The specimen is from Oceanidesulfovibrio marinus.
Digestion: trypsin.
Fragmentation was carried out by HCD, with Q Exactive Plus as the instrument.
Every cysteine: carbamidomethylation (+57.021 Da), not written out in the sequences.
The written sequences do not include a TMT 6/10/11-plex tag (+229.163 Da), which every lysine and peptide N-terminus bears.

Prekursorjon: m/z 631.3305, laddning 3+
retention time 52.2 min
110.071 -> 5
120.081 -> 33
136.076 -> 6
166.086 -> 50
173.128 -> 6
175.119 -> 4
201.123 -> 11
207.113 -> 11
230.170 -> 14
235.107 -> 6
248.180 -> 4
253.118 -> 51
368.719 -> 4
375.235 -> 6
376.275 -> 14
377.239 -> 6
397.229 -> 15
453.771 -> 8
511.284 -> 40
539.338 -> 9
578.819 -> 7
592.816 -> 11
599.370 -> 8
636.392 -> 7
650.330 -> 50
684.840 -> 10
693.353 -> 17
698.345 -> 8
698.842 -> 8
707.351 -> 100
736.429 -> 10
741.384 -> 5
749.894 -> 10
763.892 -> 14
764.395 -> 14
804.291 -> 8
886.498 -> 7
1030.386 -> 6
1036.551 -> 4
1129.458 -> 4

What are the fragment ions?
110.071 H immonium, 120.081 F immonium, 136.076 Y immonium, 166.086 y1, 173.128 internal-LS-CO, 201.123 internal-LS, 230.170 cleaved tag, 235.107 y2-H2O, 253.118 y2, 368.719 b5 2+, 397.229 b6 2+, 453.771 b7 2+, 511.284 b8 2+, 592.816 b9 2+, 599.370 b4, 650.330 b10 2+, 698.345 b11-H2O 2+, 698.842 b11-NH3 2+, 707.351 b11 2+, 736.429 b5, 763.892 b12 2+, 764.395 b12 2+ M+1

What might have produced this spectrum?
VNVGHGLDYDNILSF, 99%